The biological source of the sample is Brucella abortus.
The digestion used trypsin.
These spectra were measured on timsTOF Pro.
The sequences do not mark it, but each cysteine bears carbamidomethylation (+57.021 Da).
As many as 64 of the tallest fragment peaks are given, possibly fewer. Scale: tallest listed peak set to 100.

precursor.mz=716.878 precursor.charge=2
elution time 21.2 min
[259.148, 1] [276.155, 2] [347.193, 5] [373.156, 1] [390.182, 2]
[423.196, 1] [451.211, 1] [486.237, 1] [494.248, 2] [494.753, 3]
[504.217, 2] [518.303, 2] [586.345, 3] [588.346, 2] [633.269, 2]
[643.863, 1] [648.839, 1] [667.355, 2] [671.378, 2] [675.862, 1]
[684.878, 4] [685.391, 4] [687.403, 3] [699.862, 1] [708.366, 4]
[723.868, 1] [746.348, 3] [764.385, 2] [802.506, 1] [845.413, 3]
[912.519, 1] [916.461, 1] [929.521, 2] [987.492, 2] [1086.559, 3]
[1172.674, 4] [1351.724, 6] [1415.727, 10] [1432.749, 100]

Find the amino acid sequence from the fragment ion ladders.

Converting the precursor at m/z 716.878 (2+) to neutral mass gives 1431.741 Da.

Starting from water plus a proton (19.018), the y series reads from the C-terminus:
y2 276.155: +257.137 = possibly E + K, or R + T (order not shown)
y3 347.193: +71.038 = A
y? 588.346: +241.153 = possibly L/I + Q (order not shown)
y? 687.403: +99.057 = V
y? 929.521: +242.118 = possibly E + L/I, or K + N, or N + Q (order not shown)
From the final y ion to the full peptide (MH+): 503.23 = an unread stretch

b ladder, read from the N-terminal end, beginning with a proton (1.007):
b? 390.182: +389.175 = an unread stretch
b? 504.217: +114.035 = N
b? 633.269: +129.052 = E
b? 746.348: +113.079 = L/I
b? 845.413: +99.065 = V
b? 916.461: +71.048 = A
b? 987.492: +71.031 = A
b? 1086.559: +99.067 = V
Subtract the last b ion from the whole peptide (MH+, less water): 328.18 = an unread stretch

These steps get as far as [gap 389.175]NELVAAVA[gap 257.137], leaving the gaps open. L stands for leucine or isoleucine, which have the same mass.

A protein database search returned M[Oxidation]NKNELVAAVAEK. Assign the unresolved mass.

- M[Oxidation]NK: calculated 389.173, observed 389.175
- EK: calculated 257.138, observed 257.137
The whole peptide comes to 1431.739 Da, against 1431.741 measured.

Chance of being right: 99%
Fragment assignments: 276.155 [y2], 347.193 [y3], 588.346 [y6], 687.403 [y7], 929.521 [y9], 586.345 [y11++], 390.182 [b3], 504.217 [b4], 633.269 [b5], 746.348 [b6], 845.413 [b7], 916.461 [b8], 987.492 [b9], 494.248 [b9++], 1086.559 [b10], 912.519 [y9-NH3], 373.156 [b3-NH3], 684.878 [p-CH4SO++], 708.366 [p-NH3++], 1432.749 [p]